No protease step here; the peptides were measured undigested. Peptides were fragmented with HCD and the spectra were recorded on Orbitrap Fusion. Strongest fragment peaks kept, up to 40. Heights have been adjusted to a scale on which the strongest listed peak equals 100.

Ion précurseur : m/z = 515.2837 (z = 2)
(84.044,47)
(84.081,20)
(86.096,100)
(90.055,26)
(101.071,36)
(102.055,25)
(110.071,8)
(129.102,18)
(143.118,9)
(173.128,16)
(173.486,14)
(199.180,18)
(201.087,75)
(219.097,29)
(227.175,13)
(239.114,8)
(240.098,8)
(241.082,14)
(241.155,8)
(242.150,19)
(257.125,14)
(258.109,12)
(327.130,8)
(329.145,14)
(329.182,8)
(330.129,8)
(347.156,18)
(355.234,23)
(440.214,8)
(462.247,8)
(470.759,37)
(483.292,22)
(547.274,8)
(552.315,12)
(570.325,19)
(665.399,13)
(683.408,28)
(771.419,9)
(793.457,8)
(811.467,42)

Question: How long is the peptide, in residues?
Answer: Residue count: 9.

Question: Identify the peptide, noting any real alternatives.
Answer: ILQQSLQEA (confidence 0.99)

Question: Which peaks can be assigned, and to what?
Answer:
90.055: y1
219.097: y2
347.156: y3
547.274: y5
227.175: b2
355.234: b3
483.292: b4
570.325: b5
683.408: b6
811.467: b7
201.087: y2-H2O
329.145: y3-H2O
330.129: y3-NH3
552.315: b5-H2O
665.399: b6-H2O
793.457: b7-H2O
199.180: a2
240.098: int(QE-H2O)
242.150: int(LQ)
257.125: int(QQ)
258.109: int(QE)
329.182: int(QSL)
84.044: immonium E-H2O
86.096: immonium L/I
101.071: immonium Q
102.055: immonium E

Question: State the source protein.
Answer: BRD4-interacting chromatin-remodeling complex-associated protein (BICRA, Q9NZM4), residues 103 to 111.